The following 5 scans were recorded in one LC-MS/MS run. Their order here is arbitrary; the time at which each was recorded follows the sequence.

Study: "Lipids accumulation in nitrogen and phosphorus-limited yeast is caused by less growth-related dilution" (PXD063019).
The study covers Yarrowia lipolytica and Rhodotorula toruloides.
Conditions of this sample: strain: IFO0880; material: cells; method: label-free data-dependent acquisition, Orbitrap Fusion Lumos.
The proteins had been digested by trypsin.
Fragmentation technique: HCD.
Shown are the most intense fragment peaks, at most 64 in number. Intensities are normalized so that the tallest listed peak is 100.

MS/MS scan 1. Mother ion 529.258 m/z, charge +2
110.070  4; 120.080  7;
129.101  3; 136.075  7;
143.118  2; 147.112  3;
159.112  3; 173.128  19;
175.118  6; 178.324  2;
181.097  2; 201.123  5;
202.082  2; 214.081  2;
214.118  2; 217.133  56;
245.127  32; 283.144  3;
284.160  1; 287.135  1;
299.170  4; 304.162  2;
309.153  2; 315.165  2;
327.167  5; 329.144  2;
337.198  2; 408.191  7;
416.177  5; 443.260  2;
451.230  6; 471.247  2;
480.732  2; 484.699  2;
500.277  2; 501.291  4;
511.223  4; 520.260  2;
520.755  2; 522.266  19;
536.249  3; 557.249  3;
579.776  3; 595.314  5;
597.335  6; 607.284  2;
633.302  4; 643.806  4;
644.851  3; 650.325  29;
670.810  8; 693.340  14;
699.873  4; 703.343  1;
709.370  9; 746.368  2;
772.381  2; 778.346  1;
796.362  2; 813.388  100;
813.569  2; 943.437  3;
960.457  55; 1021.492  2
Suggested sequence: PFYQAFER
Posterior probability: 0.99
Interpreted peaks:
120.08: F immonium
136.08: Y immonium
175.12: y1
217.13: a2
245.13: b2
287.14: y2-NH3
304.16: y2
408.19: b3
451.23: y3
480.73: y7++
522.27: y4
536.25: b4
607.28: b5
633.30: y5-NH3
650.33: y5
796.36: y6-NH3
813.39: y6
943.44: y7-NH3
960.46: y7
RT (min): 50.4

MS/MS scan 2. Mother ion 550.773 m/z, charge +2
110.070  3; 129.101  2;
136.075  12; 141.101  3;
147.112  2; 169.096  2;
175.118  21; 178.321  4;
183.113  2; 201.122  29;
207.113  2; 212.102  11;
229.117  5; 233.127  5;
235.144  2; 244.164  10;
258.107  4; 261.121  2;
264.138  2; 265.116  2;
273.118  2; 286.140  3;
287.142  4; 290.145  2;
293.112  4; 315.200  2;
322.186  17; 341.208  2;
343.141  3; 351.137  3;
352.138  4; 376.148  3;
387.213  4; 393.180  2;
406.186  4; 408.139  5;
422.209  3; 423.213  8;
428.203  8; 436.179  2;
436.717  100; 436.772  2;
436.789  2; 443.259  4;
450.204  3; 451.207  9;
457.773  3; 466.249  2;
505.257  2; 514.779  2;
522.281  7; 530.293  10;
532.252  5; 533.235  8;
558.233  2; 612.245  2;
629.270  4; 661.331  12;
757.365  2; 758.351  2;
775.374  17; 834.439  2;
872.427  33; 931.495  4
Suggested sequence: DLPNMSGAAPK
Posterior probability: 0.99
Interpreted peaks:
129.10: y1-H2O
141.10: internal AP-CO
147.11: y1
169.10: internal AP
201.12: a2
212.10: internal PN
229.12: b2
244.16: y2
315.20: y3
343.14: internal PNM
428.20: y9-NH3++
436.72: y9++
443.26: y5
530.29: y6
558.23: internal PNMSGA
661.33: y7
757.37: y8-H2O
758.35: y8-NH3
775.37: y8
872.43: y9
RT (min): 40.9

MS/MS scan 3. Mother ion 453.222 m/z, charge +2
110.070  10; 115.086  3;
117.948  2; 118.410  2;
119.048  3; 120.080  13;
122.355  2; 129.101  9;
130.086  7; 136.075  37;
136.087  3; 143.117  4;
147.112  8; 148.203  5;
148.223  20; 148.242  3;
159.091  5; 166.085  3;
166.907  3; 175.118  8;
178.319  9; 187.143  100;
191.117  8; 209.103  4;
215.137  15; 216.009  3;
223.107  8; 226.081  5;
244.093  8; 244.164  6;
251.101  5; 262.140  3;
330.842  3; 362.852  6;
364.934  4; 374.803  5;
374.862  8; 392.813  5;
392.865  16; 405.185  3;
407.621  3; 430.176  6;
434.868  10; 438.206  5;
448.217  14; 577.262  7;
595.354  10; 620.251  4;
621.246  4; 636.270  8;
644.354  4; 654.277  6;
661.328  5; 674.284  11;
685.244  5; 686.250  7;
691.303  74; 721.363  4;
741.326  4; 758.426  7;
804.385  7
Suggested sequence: TINEWDK
Posterior probability: 0.99
Interpreted peaks:
129.10: y1-H2O
130.09: y1-NH3
147.11: y1
159.09: W immonium
187.14: a2
215.14: b2
226.08: internal NE-H2O
244.09: internal NE
262.14: y2
448.22: y3
577.26: y4
674.28: y5-NH3
691.30: y5
741.33: b6-H2O
804.39: y6
RT (min): 29.8

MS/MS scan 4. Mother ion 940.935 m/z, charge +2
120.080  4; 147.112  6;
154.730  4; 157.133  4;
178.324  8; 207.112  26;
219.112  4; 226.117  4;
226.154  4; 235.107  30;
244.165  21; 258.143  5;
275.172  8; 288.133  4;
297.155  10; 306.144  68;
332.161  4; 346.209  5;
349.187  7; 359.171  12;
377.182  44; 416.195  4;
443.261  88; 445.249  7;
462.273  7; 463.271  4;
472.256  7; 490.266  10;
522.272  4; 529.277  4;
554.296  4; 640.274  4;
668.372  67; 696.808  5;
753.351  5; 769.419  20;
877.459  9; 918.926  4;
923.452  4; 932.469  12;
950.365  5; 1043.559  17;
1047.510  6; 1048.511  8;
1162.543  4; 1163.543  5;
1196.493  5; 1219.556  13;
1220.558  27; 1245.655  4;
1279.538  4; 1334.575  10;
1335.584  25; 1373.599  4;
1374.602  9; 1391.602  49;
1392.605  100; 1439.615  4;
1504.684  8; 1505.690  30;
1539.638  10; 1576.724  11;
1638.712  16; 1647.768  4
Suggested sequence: SFAALGDGDDYTPQPAQK
Posterior probability: 0.99
Interpreted peaks:
120.08: F immonium
147.11: y1
207.11: a2
219.11: internal FA
226.12: internal PQ
235.11: b2
258.14: y2-NH3
275.17: y2
288.13: b3-H2O
297.16: internal QPA
306.14: b3
346.21: y3
349.19: a4
359.17: b4-H2O
377.18: b4
443.26: y4
462.27: a5
472.26: b5-H2O
490.27: b5
529.28: b6-H2O
554.30: y5-NH3
668.37: y6
769.42: y7
1047.51: y9
1048.51: y9 isotope
1162.54: y10
1219.56: y11
1334.58: y12
1373.60: y13-H2O
1391.60: y13
1504.68: y14
RT (min): 55.3

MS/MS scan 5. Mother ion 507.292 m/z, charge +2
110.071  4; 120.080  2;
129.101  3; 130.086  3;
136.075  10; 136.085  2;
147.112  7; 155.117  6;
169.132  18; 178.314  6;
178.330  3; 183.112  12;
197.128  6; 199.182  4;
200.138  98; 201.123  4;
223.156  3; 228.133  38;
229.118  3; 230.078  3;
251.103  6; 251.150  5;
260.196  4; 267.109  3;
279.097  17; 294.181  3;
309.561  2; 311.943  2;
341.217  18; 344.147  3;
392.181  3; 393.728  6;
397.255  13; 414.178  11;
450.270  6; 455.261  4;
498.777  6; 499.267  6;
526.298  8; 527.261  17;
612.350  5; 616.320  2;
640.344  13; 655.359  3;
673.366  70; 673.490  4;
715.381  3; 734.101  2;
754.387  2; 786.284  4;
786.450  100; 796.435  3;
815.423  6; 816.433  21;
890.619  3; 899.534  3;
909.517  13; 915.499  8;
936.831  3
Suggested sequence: NLIFEHIK
Posterior probability: 0.99
Interpreted peaks:
110.07: H immonium
120.08: F immonium
129.10: y1-H2O
130.09: y1-NH3
147.11: y1
200.14: a2
223.16: internal HI-CO
228.13: b2
251.15: internal HI
260.20: y2
267.11: internal EH
341.22: b3
393.73: y6++
397.26: y3
414.18: internal FEH
450.27: y7++
498.78: prec-NH3++
526.30: y4
527.26: internal IFEH
655.36: y5-H2O
673.37: y5
754.39: b6
786.45: y6
899.53: y7
RT (min): 48.1